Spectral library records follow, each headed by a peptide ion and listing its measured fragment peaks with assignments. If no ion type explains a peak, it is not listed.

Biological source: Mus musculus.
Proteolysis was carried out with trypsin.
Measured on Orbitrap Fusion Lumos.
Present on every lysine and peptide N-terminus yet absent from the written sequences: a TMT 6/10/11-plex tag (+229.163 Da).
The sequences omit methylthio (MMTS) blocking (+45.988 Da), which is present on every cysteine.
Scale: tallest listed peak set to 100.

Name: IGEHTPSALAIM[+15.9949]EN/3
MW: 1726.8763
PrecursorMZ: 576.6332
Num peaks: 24
110.071 20 imm. H
133.061 26 y1
230.170 29 intact tag
238.118 11 PSA-H2O internal
244.093 32 y2-H2O
256.129 14 PSA internal
259.075 9 M[+15.9949]E-H2O internal
277.085 14 M[+15.9949]E internal
333.692 15 b4^2+
384.216 26 b5^2+
409.139 8 y3
440.251 8 PSALA internal
467.253 17 b7-H2O^2+
476.259 29 b7^2+
502.772 58 b8-H2O^2+
511.777 74 b8^2+
529.318 25 b3
559.314 27 b9-H2O^2+
568.319 100 b9^2+
594.833 26 b10-H2O^2+
603.838 99 b10^2+
666.378 26 b4
767.425 52 b5
1206.667 9 b10
Confidence: 0.99

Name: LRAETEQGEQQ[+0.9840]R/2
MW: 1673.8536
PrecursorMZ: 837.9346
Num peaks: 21
158.092 3 y1-NH3
175.119 19 y1
230.170 11 intact tag
343.254 4 b1
432.219 8 y3
499.354 4 b2
622.327 6 b9^2+
682.409 4 b4-NH3
686.354 4 b10^2+
699.435 4 b4
746.341 9 y6
750.876 6 b11^2+
828.928 12 precursor-H2O^2+
829.419 100 precursor-NH3^2+
901.529 4 a6
929.525 7 b6
976.430 8 y8
1176.510 9 y10
1243.646 6 b9
1472.749 5 a11
1500.735 5 b11
Confidence: 0.95

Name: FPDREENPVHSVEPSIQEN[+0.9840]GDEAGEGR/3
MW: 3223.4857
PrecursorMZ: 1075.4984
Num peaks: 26
110.071 27 imm. H
175.119 16 y1
230.170 69 intact tag
232.140 22 y2
241.082 24 EE-H2O internal
258.108 17 QE internal
259.092 22 EE internal
377.239 21 b1
489.241 22 y5
559.277 24 b7^2+
607.804 38 b8^2+
618.284 51 y6
657.338 38 b9^2+
725.867 62 b10^2+
760.378 36 b11-H2O^2+
769.383 38 b11^2+
790.333 100 y8
809.913 16 b12-H2O^2+
883.438 46 b13^2+
905.359 31 y9
1034.402 19 y10
1117.546 16 b7
1162.460 13 y11
1285.671 21 a9
1313.667 26 b9
1459.629 36 y14
Confidence: 0.99

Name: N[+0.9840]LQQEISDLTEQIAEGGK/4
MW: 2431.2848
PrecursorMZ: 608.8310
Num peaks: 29
101.071 8 imm. Q
102.055 9 imm. E
201.087 6 AE internal
217.152 6 y2^2+
230.170 10 intact tag
231.098 7 TE internal
240.098 14 QE-H2O internal
258.109 17 QE internal
316.151 7 ISD internal
345.198 12 b1
359.157 12 TEQ internal
376.276 14 y1
417.199 6 SDLT internal
433.298 30 y2
458.282 40 b2
490.319 100 y3
558.346 6 a3
586.341 69 b3
601.352 9 y4-H2O
619.362 65 y4
690.399 74 y5
714.399 39 b4
803.484 18 y6
815.447 8 a5
826.416 7 b5-NH3
843.442 79 b5
931.542 6 y7
956.526 14 b6
1158.585 13 b8
Confidence: 0.99